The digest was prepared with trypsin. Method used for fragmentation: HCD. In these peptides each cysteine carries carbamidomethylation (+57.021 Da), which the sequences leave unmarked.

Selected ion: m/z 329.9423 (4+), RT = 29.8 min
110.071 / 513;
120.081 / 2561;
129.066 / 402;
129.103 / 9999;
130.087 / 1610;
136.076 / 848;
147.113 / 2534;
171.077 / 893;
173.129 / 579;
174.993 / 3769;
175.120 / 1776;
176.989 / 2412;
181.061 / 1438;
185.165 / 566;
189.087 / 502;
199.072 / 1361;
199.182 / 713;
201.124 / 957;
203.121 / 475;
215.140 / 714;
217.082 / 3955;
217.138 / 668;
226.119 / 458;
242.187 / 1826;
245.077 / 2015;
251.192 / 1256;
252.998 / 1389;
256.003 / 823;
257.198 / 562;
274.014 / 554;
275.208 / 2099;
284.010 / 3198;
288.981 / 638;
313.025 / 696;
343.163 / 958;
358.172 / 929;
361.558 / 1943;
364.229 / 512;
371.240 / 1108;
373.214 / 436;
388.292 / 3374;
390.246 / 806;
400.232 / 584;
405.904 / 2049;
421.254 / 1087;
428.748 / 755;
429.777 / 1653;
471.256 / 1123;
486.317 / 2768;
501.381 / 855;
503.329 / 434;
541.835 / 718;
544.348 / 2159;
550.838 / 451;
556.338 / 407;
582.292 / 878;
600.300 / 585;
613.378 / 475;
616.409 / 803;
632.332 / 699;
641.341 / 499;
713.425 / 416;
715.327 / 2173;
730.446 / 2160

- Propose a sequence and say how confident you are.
  #1 TDELKNDLLKK (confidence 99%)

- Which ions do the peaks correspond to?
  y1-H2O (129.103), y1-NH3 (130.087), y1 (147.113), a2 (189.087), b2-H2O (199.072), b2 (217.082), y4++ (251.192), y2-H2O (257.198), y2 (275.208), NDL internal (343.163), KND internal (358.172), y3 (388.292), y10+++ (405.904), y7++ (429.777), LKND internal (471.256), y8++ (486.317), y4 (501.381), y9-H2O++ (541.835), y9++ (550.838), y5 (616.409), y6-NH3 (713.425), y6 (730.446)

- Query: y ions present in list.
  y1, y2, y3, y4, y5, y6, y7, y8, y9 and y10.

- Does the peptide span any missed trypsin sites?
  2 (after K5 and K10).

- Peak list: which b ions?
  b2.

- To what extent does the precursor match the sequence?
  Calculated m/z: 329.9410; error: +4.1 ppm.